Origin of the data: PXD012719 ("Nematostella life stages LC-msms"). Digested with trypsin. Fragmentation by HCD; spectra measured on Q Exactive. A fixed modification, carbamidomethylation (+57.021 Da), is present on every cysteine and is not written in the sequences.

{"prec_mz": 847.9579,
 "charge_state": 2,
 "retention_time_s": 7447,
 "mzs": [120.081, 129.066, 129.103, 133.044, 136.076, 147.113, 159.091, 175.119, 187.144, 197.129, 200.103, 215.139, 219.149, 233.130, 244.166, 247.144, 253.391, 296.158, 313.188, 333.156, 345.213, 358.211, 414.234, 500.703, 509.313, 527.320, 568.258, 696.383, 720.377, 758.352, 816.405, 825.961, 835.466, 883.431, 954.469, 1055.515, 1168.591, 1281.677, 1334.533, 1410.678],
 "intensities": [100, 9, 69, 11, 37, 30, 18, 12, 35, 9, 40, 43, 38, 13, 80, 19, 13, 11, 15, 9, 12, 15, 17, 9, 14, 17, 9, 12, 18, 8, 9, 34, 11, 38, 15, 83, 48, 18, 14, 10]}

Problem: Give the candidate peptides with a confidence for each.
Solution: {"TLAQLITAYSQFNPK": 0.99}

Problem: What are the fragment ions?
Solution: immonium F at 120.081; y1-H2O at 129.103; immonium Y at 136.076; y1 at 147.113; a2 at 187.144; b2-H2O at 197.129; internal AQ at 200.103; b2 at 215.139; y2 at 244.166; internal LAQ at 313.188; y3 at 358.211; b4 at 414.234; b5-H2O at 509.313; b5 at 527.320; y7 at 883.431; y8 at 954.469; y9 at 1055.515; y10 at 1168.591; y11 at 1281.677

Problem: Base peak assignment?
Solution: m/z 120.081, ion immonium F, the immonium ion of phenylalanine.

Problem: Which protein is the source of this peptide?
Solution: Signal recognition particle subunit SRP72 (NEMVEDRAFT_v1g85930, A7RLD9), residues 478 to 492.

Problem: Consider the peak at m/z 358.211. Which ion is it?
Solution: m/z 358.211 corresponds to y3, i.e. the last 3 residues (NPK), charge 1+.